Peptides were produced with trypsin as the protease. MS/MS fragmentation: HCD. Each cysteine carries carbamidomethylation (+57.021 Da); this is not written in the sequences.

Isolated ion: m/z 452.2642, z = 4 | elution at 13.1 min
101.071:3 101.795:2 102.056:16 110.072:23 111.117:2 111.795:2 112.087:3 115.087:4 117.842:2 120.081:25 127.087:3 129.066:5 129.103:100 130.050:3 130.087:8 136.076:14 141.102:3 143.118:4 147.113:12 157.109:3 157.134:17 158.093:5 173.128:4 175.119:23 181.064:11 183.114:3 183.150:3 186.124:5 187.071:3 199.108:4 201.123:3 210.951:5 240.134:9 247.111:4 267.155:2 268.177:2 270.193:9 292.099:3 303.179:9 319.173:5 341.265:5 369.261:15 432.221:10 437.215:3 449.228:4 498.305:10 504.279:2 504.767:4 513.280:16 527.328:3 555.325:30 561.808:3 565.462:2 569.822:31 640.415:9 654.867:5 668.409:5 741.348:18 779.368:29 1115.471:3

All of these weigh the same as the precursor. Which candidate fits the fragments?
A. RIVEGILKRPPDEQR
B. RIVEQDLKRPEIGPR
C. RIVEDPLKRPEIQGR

Answer: A (RIVEGILKRPPDEQR).

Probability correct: 99%
Interpreted peaks: 101.071 Imm-Q, 102.056 Imm-E, 112.087 Imm-R-NH3, 127.087 b2-NH3^2, 157.109 y1-H2O, 158.093 y1-NH3, 175.119 y1, 270.193 b2, 303.179 y2, 341.265 a3, 369.261 b3, 432.221 y3, 449.228 y7^2, 498.305 b4, 504.279 y8-H2O^2, 504.767 y8-NH3^2, 513.280 y8^2, 527.328 a5, 555.325 b5, 569.822 y9^2, 640.415 a6, 654.867 y11^2, 668.409 b6, 741.348 y6